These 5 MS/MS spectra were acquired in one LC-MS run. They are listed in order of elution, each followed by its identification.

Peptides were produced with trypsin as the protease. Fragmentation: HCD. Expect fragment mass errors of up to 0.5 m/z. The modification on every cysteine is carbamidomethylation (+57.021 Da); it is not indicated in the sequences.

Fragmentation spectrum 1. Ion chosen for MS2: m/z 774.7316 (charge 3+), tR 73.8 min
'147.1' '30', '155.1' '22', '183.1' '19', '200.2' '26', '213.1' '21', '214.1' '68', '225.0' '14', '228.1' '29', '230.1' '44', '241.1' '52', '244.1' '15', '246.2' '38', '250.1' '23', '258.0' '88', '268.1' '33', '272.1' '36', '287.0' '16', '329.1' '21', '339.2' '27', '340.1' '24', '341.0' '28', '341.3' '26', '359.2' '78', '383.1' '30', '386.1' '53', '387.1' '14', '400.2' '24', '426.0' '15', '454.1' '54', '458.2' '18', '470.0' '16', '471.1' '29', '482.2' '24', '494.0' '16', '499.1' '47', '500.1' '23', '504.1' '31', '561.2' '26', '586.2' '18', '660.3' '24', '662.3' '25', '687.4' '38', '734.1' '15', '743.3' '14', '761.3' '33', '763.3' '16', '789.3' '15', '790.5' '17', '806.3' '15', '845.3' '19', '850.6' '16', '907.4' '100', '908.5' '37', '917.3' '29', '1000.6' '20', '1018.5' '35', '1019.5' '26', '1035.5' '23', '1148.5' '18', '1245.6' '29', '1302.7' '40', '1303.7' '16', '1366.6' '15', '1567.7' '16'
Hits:
* GDVNIPCTYGPLQGYTQVLVK (confidence 99%)
PTMs: only the fixed ones
Elemental formula: C104H164N26O32S
Precursor error: +0.2 ppm
Bond coverage: 15 of 20
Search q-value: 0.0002
Assigned peaks: 147.1 -> y1, 155.1 -> b2-18, 228.1 -> y2-18, 230.1 -> y4(2+), 244.1 -> a3, 246.2 -> y2, 250.1 -> b5(2+), 272.1 -> b3, 359.2 -> y3, 386.1 -> b4, 387.1 -> b4 isotope, 458.2 -> y4, 471.1 -> a5, 482.2 -> b5-17, 499.1 -> b5, 586.2 -> y5, 687.4 -> y6, 850.6 -> y7, 907.4 -> y8, 908.5 -> y8 isotope, 1018.5 -> y9-17, 1019.5 -> y9-17 isotope, 1035.5 -> y9, 1148.5 -> y10, 1245.6 -> y11, 1302.7 -> y12, 1303.7 -> y12 isotope

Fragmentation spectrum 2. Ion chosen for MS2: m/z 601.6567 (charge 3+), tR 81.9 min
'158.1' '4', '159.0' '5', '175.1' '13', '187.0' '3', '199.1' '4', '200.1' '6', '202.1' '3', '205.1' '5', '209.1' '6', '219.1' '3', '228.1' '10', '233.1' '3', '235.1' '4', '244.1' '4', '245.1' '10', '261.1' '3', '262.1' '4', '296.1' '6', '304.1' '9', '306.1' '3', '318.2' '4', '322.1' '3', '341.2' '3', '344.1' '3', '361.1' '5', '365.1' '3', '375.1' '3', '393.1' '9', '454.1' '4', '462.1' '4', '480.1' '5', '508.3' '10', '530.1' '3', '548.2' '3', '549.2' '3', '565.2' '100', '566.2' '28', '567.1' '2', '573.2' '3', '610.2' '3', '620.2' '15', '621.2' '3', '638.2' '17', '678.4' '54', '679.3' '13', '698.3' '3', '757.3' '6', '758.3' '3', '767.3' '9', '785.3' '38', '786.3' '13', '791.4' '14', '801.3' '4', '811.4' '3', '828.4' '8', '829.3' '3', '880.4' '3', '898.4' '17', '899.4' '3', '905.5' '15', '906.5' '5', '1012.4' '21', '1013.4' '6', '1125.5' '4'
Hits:
* SPHASSAFLNLIGFVSR (confidence 99%)
PTMs: none
Elemental formula: C82H127N23O23
Precursor error: +0.4 ppm
Bond coverage: 12 of 16
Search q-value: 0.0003
Assigned peaks: 158.1 -> y1-17, 175.1 -> y1, 244.1 -> y2-18, 245.1 -> y2-17, 262.1 -> y2, 304.1 -> b3-18, 322.1 -> b3, 344.1 -> y3-17, 361.1 -> y3, 375.1 -> b4-18, 393.1 -> b4 or b8(2+), 480.1 -> b5, 508.3 -> y4, 548.2 -> y5-17, 565.2 -> y5, 566.2 -> y5 isotope, 620.2 -> b7-18 or b12(2+), 638.2 -> b7, 678.4 -> y6, 679.3 -> y6 isotope, 767.3 -> b8-18, 785.3 -> b8, 786.3 -> b8 isotope, 791.4 -> y7, 880.4 -> b9-18, 898.4 -> b9, 899.4 -> b9 isotope, 905.5 -> y8, 906.5 -> y8 isotope, 1012.4 -> b10, 1013.4 -> b10 isotope, 1125.5 -> b11

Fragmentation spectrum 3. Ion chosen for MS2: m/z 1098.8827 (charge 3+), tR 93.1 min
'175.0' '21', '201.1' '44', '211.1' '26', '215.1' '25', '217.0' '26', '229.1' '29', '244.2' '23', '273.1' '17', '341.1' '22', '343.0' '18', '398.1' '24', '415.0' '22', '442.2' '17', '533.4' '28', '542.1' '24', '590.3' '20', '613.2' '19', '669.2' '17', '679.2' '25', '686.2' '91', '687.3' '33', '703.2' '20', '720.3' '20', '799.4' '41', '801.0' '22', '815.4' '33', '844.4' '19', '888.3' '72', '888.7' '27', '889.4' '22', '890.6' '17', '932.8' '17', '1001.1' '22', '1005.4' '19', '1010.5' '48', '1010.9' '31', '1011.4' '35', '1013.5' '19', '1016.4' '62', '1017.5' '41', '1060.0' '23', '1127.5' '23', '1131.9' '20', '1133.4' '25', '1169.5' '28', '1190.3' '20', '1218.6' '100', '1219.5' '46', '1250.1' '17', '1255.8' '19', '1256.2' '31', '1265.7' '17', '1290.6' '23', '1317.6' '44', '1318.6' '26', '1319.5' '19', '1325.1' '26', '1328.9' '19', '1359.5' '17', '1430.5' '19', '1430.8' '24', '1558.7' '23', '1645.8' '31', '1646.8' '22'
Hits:
* EVVDTNGAGDAFVGGFLSQLVSDKPLTECIR (confidence 99%)
PTMs: only the fixed ones
Elemental formula: C143H228N38O49S
Precursor error: +0.7 ppm
Bond coverage: 15 of 30
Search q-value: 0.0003
Assigned peaks: 175.0 -> y1, 201.1 -> a2, 211.1 -> b2-18, 229.1 -> b2, 686.2 -> b15-18(2+), 815.4 -> a9, 888.3 -> y7, 932.8 -> b19(2+), 1010.5 -> y18(2+), 1016.4 -> y8, 1017.5 -> y8 isotope, 1060.0 -> y19(2+), 1133.4 -> y20(2+), 1169.5 -> y21(2+), 1218.6 -> y10, 1219.5 -> y10 isotope, 1290.6 -> y24(2+), 1317.6 -> y11, 1318.6 -> y11 isotope, 1359.5 -> b27(2+), 1430.8 -> y12, 1558.7 -> y13, 1645.8 -> y14, 1646.8 -> y14 isotope

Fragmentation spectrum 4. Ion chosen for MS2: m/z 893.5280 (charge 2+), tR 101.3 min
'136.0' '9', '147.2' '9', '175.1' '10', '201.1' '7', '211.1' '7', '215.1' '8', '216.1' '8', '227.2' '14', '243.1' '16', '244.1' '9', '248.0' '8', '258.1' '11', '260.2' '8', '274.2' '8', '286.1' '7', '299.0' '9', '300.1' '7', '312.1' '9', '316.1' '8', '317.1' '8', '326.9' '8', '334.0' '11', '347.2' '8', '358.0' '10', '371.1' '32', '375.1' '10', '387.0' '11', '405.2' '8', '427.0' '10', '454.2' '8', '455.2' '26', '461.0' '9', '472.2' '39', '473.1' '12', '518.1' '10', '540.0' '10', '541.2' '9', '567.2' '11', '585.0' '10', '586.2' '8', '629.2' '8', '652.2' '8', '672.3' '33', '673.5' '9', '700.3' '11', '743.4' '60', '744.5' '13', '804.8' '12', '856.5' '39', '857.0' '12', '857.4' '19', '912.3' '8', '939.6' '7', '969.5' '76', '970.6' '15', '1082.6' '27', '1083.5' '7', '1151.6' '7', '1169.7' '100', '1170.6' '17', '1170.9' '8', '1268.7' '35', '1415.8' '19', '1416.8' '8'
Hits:
* LEQFVSILIASIPLSR (confidence 99%)
PTMs: none
Elemental formula: C83H140N20O23
Precursor error: +0.8 ppm
Bond coverage: 12 of 15
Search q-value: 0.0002
Assigned peaks: 175.1 -> y1, 215.1 -> a2, 243.1 -> b2, 371.1 -> b3, 375.1 -> y3, 454.2 -> y4-18, 455.2 -> y4-17, 472.2 -> y4, 473.1 -> y4 isotope, 518.1 -> b4, 567.2 -> y5-18, 672.3 -> y6, 673.5 -> y6 isotope, 743.4 -> y7, 744.5 -> y7 isotope, 856.5 -> y8, 969.5 -> y9, 970.6 -> y9 isotope, 1082.6 -> y10, 1083.5 -> y10 isotope, 1151.6 -> y11-18, 1169.7 -> y11, 1170.6 -> y11 isotope, 1268.7 -> y12, 1415.8 -> y13, 1416.8 -> y13 isotope

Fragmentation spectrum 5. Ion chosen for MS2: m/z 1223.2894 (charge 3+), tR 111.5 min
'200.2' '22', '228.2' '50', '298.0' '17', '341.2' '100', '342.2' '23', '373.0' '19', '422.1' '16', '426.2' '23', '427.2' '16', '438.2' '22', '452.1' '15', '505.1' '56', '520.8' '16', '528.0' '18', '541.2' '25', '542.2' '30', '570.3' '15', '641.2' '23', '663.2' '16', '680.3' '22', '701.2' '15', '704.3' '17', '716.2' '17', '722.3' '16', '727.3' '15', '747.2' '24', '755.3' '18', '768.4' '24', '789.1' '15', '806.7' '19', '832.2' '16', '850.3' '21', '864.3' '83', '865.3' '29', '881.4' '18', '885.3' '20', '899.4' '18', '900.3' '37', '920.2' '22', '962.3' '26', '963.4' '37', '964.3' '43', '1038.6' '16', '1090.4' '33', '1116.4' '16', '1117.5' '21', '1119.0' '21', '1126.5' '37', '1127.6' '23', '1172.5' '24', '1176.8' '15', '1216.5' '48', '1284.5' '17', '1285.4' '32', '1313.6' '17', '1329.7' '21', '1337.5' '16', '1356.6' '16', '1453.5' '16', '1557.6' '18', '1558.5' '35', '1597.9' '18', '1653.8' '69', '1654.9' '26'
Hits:
* LNIAGTDTLVFSVVINQVLLSDAGTYVCQAGDDAK (confidence 90%)
PTMs: only the fixed ones
Elemental formula: C160H259N41O55S
Precursor error: +0.3 ppm
Bond coverage: 11 of 34
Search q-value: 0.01
Assigned peaks: 200.2 -> a2 or y2-18, 228.2 -> b2, 341.2 -> b3, 505.1 -> y5, 570.3 -> b6, 704.3 -> y7, 768.4 -> b8-18, 864.3 -> y8, 865.3 -> y8 isotope, 881.4 -> b9-18, 899.4 -> b9, 963.4 -> y9, 1126.5 -> y10, 1284.5 -> y12, 1313.6 -> b13-18, 1337.5 -> y13-18, 1557.6 -> y15